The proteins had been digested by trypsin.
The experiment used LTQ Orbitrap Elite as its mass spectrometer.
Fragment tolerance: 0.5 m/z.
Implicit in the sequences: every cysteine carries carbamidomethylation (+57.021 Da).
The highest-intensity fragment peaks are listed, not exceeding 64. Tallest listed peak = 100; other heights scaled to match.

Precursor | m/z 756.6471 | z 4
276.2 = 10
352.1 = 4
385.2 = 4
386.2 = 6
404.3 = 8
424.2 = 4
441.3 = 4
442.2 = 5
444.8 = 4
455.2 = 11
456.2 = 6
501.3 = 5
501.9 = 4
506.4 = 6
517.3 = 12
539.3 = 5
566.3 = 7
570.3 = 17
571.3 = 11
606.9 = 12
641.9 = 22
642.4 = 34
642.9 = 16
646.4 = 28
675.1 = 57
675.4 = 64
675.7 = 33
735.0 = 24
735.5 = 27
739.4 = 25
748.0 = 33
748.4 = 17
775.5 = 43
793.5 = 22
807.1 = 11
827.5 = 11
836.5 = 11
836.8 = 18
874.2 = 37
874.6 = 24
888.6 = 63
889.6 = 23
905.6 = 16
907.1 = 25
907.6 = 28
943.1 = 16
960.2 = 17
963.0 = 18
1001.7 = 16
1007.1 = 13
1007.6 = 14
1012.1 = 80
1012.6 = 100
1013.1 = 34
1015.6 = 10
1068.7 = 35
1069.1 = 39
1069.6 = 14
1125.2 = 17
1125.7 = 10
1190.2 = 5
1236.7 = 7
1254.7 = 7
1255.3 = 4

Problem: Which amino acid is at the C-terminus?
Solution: Lysine [K].

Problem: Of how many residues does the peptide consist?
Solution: Its length is 26 residues.

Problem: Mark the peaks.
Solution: b(18)++ = 1012.1, b(18)+++ = 675.4, y(7) = 888.6, y(6) = 775.5, b(23)+++ = 874.2, b(19)++ = 1068.7, y(5) = 646.4, y(15)++ = 907.1, y(7) isotope = 889.6, b(12)++ = 641.9, b(22)+++ = 836.8, b(25)+++ = 960.2, b(20)++ = 1125.2, b(16)++ = 905.6, y(8) = 1001.7, y(17)++ = 1007.1, y(4) = 517.3, y(13)++ = 807.1, y(2) = 276.2, y(3) = 404.3, b(9)++ = 506.4, b(8)++ = 442.2, y(8)++ = 501.3, a(4) = 385.2, y(7)++ = 444.8

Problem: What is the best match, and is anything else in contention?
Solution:
- GRAQLEDLQEAAEERINVLLEEIQEK (prob. 0.99)